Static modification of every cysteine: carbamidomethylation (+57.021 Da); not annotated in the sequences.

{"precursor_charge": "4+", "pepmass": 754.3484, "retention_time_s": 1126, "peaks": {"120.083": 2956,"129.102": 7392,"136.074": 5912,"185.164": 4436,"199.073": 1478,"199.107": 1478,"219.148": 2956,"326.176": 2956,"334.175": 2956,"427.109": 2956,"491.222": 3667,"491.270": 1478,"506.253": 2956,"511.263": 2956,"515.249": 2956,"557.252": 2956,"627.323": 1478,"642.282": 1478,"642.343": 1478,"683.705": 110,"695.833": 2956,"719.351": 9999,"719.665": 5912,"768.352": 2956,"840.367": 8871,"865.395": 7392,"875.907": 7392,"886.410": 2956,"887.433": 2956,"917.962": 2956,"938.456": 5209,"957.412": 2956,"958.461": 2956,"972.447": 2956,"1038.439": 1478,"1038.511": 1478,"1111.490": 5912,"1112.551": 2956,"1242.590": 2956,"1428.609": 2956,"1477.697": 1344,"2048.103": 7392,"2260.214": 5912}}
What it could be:
  VFSKPYTDYYAGVRQDSGDPEEYAEK 90%
Mods: none | Intensity explained: 38% | Bond coverage: 8 of 25
Assigned peaks: y6 = 768.352, y7 +P = 865.395, y15^2+ = 840.367, y16^2+ +A = 875.907, y17^2+ +Y = 957.412, y25^3+ = 972.447, b3 +VFS = 334.175, b8 = 938.456, y1-H2O = 129.102, a2 = 219.148, Imm-F = 120.083, Imm-Y = 136.074

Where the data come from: The proteins underwent trypsin digestion. These spectra were measured on TripleTOF 6600+.